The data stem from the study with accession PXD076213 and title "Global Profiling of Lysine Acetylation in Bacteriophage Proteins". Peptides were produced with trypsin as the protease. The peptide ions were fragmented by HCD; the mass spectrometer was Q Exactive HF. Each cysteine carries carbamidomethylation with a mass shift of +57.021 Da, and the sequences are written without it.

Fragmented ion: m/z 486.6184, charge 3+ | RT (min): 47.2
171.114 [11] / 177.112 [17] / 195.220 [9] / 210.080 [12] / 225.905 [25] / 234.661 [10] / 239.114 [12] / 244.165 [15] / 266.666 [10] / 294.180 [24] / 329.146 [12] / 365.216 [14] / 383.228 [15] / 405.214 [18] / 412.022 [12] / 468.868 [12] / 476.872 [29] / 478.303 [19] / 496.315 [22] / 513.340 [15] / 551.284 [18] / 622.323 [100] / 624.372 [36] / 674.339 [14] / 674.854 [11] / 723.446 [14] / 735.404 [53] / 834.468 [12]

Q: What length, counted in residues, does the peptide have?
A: 13 residues long.

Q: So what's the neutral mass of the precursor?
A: A neutral mass of 1456.833 Da follows from (m/z − 1.00728) × 3.

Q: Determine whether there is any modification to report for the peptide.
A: Negative.

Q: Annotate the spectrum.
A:
y2 +FK: 294.180
y4 +EQ: 551.284
y5 +A: 622.323
y6 +I: 735.404
y7 +V: 834.468
b4: 383.228
b5 +I: 496.315
b6 +Q: 624.372
b7 +V: 723.446
y3-NH3: 405.214
b4-H2O: 365.216
b5-H2O: 478.303
internal AEQ: 329.146

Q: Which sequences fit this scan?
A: APLTIQVIAEQFK (almost certain)

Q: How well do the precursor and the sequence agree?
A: Error +3.0 ppm vs. calculated m/z 486.6169.